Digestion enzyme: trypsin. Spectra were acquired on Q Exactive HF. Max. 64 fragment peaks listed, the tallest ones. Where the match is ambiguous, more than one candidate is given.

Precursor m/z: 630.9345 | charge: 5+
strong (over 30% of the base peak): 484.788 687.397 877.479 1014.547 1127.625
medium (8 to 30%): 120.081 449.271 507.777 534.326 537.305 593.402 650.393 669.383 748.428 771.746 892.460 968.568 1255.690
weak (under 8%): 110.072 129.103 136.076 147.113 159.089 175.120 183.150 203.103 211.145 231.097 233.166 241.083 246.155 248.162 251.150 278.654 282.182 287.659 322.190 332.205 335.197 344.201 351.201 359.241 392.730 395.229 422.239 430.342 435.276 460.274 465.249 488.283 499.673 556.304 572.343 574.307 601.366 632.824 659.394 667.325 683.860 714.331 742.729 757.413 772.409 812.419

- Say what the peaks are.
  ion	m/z
y1	175.120
y2	246.155
y3	359.241
y4	488.283
y5	601.366
y6	748.428
y7	877.479
y8	1014.547
y8 2+	507.777
y9	1127.625
y10	1255.690
b5	574.307
b5 2+	287.659
b6	687.397
b6 2+	344.201
b7 2+	392.730
b8 2+	449.271
b9	968.568
b9 2+	484.788
b10 2+	534.326
y11-NH3 2+	683.860
y13-H2O 2+	812.419
b3-H2O	332.205
b5-H2O	556.304
b5-H2O 2+	278.654
b6-H2O	669.383
b6-H2O 2+	335.197
int(IP-CO)	183.150
int(IP)	211.145
int(LH)	251.150
int(PLA)	282.182
H immonium	110.072
F immonium	120.081

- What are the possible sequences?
  HVLHSIPLAVAGNAEEEQQIHEFIEIAR (very strong, 99%)

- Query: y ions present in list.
  y1, y2, y3, y4, y5, y6, y7, y8, y9 and y10.

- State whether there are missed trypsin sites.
  None present.